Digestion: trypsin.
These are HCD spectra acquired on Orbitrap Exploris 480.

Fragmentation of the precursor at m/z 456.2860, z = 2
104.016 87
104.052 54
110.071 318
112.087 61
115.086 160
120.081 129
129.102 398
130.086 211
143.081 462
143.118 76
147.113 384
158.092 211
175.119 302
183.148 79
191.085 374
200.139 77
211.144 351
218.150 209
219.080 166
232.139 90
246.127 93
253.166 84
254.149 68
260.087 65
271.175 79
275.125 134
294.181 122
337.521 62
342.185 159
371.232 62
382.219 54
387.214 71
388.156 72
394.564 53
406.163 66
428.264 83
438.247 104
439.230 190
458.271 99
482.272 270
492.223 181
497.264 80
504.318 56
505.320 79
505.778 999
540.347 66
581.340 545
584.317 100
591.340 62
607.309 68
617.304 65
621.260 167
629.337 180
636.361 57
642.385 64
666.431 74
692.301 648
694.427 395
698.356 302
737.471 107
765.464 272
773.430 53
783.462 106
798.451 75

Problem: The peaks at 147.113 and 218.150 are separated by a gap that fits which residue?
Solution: Gap: 71.037 | Match: alanine (A) | Residue mass: 71.037

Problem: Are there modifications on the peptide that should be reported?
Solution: None to report.

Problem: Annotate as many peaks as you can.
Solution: {"y1 +K": 147.113, "y2 +A": 218.150, "y6": 642.385, "b4": 482.272, "b5 +V": 581.340, "b6 +I": 694.427, "b7 +A": 765.464, "y1-H2O": 129.102, "y1-NH3": 130.086, "y2-H2O": 200.139, "b2-NH3": 253.166, "a6": 666.431, "a7": 737.471, "immonium R-NH3": 112.087}

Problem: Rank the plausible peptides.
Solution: {"LRPDVIAK": "99%"}